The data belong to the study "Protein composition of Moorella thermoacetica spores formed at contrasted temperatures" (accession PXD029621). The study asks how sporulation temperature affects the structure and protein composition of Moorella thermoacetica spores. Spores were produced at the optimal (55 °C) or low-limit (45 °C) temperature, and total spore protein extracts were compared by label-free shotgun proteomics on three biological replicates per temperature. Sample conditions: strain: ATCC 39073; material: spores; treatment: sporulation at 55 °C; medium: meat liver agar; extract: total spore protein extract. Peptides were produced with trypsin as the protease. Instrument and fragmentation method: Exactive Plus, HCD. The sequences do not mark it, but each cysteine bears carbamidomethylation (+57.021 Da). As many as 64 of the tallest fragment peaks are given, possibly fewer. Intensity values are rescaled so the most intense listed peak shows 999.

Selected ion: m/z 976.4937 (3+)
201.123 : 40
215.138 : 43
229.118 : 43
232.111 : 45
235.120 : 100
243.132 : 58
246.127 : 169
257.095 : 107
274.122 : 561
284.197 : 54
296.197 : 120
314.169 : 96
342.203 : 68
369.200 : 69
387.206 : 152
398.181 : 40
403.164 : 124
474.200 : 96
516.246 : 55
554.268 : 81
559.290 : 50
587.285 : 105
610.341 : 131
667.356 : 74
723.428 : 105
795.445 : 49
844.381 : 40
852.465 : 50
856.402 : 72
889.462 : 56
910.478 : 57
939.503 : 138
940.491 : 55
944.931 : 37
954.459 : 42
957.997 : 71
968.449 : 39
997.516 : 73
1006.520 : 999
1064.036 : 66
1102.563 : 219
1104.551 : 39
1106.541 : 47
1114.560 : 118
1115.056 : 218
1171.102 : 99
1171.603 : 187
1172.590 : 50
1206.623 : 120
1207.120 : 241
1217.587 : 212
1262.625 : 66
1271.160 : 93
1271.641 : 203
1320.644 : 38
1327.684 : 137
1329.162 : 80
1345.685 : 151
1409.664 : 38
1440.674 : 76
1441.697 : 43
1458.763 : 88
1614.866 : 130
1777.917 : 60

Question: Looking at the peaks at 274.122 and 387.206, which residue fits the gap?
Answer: The residue mass of leucine or isoleucine (L/I) is 113.084, which matches the gap of 113.084.

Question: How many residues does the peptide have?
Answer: Residue count: 26.

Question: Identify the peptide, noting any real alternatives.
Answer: LCLEALTDPHYGVIKDYSEIGAIGHR
Confidence: 0.99
Other contenders: nothing close

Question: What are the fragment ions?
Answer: 369.200 [y3+ +GHR] | 610.341 [y6+ +GAI] | 723.428 [y7+ +I] | 852.465 [y8+ +E] | 939.503 [y9+ +S] | 1102.563 [y10+ +Y] | 1217.587 [y11+ +D] | 1345.685 [y12+ +K] | 1458.763 [y13+ +I] | 1614.866 [y15+ +GV] | 1777.917 [y16+ +Y] | 889.462 [y16++] | 957.997 [y17++ +H] | 1006.520 [y18++ +P] | 1064.036 [y19++ +D] | 1114.560 [y20++ +T] | 1171.102 [y21++ +L] | 1206.623 [y22++ +A] | 1327.684 [y24++ +LE] | 274.122 [b2+ +LC] | 387.206 [b3+ +L] | 516.246 [b4+ +E] | 587.285 [b5+ +A] | 997.516 [y18-H2O++] | 1262.625 [y23-NH3++] | 1271.641 [b23-NH3++] | 246.127 [a2+] | 559.290 [a5+] | 215.138 [internal LT] | 235.120 [internal PH] | 243.132 [internal LE] | 314.169 [internal LEA] | 398.181 [internal PHY] | 403.164 [internal CLE] | 474.200 [internal CLEA] | 554.268 [internal PHYGV] | 667.356 [internal PHYGVI] | 1115.056 [y20++ M+1] | 1171.603 [y21++ M+1] | 1207.120 [y22++ M+1]

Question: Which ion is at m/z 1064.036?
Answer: Ion y19++ is the peak at m/z 1064.036: the last 19 residues (DPHYGVIKDYSEIGAIGHR), charge 2+.